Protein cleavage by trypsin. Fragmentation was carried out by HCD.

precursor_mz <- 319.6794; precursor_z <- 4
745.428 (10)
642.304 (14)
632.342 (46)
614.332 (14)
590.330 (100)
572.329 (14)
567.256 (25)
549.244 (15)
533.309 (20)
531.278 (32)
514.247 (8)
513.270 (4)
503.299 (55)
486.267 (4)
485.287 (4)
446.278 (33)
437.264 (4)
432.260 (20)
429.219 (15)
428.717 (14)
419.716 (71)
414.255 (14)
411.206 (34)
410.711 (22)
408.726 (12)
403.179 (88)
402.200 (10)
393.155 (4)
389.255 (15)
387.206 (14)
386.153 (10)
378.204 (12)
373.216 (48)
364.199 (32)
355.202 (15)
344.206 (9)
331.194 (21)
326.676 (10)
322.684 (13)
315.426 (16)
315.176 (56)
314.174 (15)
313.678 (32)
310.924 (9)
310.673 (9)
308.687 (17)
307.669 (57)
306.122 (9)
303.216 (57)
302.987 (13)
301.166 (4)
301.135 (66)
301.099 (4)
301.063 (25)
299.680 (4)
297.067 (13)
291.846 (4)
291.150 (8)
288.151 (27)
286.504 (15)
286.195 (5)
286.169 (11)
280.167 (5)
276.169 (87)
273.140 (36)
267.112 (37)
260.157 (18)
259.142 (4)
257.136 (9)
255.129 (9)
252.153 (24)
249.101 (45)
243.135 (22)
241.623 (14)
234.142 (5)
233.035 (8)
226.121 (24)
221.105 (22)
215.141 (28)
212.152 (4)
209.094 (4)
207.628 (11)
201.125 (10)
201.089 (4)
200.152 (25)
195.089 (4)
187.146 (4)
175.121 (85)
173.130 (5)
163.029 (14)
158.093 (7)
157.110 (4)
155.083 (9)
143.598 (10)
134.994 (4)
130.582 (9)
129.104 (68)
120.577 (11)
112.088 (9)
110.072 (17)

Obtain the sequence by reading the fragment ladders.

The precursor's neutral mass is 1274.688 Da, given m/z 319.6794 and charge 4+.

y series, C-terminal end first, starting from the mass of water plus a proton (19.018):
y1 175.121: +156.103 = R
y2 303.216: +128.095 = K
y3 432.260: +129.044 = E
y4 503.299: +71.039 = A
y5 632.342: +129.043 = E
y6 745.428: +113.086 = L/I
What remains between the final y ion and the whole peptide (MH+)? 530.27 = residues left unassigned

b-ion series, N-terminus onward, starting at 1.007 (a proton):
b2 288.151: +287.144 = a gap that could be M + R, or T + W
b3 403.179: +115.028 = D
b4 531.278: +128.099 = K

These singly charged ions give only part of the sequence: [287.144]DKLEAEKR. L is written for L/I.

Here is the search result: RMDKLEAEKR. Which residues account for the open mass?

287.144: RM, 287.142 by calculation
The peptide's calculated mass is 1274.677 Da.

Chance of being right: 99%
Labelled peaks: 112.088 (imm. R-NH3) | 143.598 (y2-NH3++) | 157.110 (y1-H2O) | 158.093 (y1-NH3) | 175.121 (y1) | 207.628 (y3-H2O++) | 252.153 (y4++) | 257.136 (b4-H2O++) | 260.157 (a2) | 288.151 (b2) | 291.846 (y7+++) | 303.216 (y2) | 307.669 (y5-H2O++) | 313.678 (b5-H2O++) | 314.174 (b5-NH3++) | 315.176 (prec-H2O++++) | 315.426 (prec-NH3++++) | 322.684 (b5++) | 373.216 (y6++) | 378.204 (b6-H2O++) | 386.153 (b3-NH3) | 387.206 (b6++) | 403.179 (b3) | 432.260 (y3) | 437.264 (y7++) | 485.287 (y4-H2O) | 486.267 (y4-NH3) | 503.299 (y4) | 513.270 (b4-H2O) | 514.247 (b4-NH3) | 531.278 (b4) | 614.332 (y5-H2O) | 632.342 (y5) | 745.428 (y6)
Looks chimeric with: VEHGSGLTR, charge 3, m/z 319.17; its peaks: 276.169 (y2) | 389.255 (y3) | 446.278 (y4) | 533.309 (y5) | 567.256 (b6) | 590.330 (y6)